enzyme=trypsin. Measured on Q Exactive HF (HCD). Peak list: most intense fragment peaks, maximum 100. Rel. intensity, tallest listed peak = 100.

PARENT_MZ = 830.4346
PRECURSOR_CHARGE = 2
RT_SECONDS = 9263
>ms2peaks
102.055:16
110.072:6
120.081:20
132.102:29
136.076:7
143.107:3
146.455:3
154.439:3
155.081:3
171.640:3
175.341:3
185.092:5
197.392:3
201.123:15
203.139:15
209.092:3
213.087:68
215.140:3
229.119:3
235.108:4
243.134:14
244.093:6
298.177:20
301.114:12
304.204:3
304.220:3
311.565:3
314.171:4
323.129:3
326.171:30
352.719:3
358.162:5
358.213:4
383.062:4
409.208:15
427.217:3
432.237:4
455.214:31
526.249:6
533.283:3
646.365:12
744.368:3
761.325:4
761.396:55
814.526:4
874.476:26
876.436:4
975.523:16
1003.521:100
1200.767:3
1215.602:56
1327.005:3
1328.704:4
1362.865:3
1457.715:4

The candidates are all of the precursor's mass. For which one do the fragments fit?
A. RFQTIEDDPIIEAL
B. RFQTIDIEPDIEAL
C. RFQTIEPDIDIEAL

RFQTIDIEPDIEAL, choice B. b and y ions with a match: 8 for A, 10 for B and 8 for C.

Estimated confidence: 99%
Interpreted peaks: 102.055 E immonium, 120.081 F immonium, 132.102 y(1), 185.092 internal PD-CO, 201.123 internal ID-CO, 203.139 y(2), 213.087 internal PD, 215.140 internal TI, 229.119 internal ID, 243.134 internal IE, 314.171 y(3)-H2O, 326.171 internal PDI, 358.162 internal DIE, 432.237 b(3), 455.214 internal DIEP, 526.249 internal PDIEA, 533.283 b(4), 646.365 b(5), 744.368 b(6)-NH3, 761.396 b(6), 874.476 b(7), 975.523 a(8), 1003.521 b(8), 1215.602 b(10), 1457.715 b(12)